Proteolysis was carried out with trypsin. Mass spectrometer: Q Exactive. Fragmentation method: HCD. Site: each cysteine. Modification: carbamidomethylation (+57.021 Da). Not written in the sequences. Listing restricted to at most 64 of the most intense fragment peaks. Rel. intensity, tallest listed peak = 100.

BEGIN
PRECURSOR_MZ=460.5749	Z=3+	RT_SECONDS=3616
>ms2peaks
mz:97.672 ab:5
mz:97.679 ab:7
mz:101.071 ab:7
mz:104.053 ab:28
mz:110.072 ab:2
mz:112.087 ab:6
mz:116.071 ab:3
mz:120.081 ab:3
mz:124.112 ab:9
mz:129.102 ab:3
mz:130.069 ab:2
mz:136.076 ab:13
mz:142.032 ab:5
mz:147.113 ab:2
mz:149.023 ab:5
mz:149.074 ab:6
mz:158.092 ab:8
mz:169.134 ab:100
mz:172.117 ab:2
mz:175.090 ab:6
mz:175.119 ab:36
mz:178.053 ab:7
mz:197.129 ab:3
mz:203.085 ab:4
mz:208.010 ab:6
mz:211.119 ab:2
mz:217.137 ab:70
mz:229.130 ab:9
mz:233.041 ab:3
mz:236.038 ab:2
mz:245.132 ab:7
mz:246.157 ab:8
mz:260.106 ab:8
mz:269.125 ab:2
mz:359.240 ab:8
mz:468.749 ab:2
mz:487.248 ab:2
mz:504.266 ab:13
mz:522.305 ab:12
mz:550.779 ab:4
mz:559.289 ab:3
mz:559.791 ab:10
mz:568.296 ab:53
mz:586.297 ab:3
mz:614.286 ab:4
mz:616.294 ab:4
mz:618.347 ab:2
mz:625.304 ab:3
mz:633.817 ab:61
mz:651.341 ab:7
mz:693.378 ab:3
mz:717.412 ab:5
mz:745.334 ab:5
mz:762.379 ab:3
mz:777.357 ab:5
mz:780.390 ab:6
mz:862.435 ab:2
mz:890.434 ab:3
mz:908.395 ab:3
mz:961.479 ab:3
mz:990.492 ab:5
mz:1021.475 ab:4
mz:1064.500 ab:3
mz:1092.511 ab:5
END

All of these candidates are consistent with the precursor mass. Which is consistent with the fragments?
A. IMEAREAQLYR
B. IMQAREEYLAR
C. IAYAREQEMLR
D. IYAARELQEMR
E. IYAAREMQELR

B, IMQAREEYLAR.

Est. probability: 99%
Assignments: immonium Q (101.071); immonium M (104.053); immonium R-NH3 (112.087); immonium Y (136.076); y1-NH3+ (158.092); y1+ (175.119); a2+ (217.137); y2-NH3+ (229.130); b2+ (245.132); y2+ (246.157); int(MQ) (260.106); y3+ (359.240); y7++ (468.749); int(MQAR) (487.248); y8++ (504.266); y4+ (522.305); y9-H2O++ (559.289); y9++ (568.296); y10-NH3++ (625.304); y10++ (633.817); y5+ (651.341); y6-H2O+ (762.379); y6+ (780.390); y8-NH3+ (990.492); b8+ (1021.475)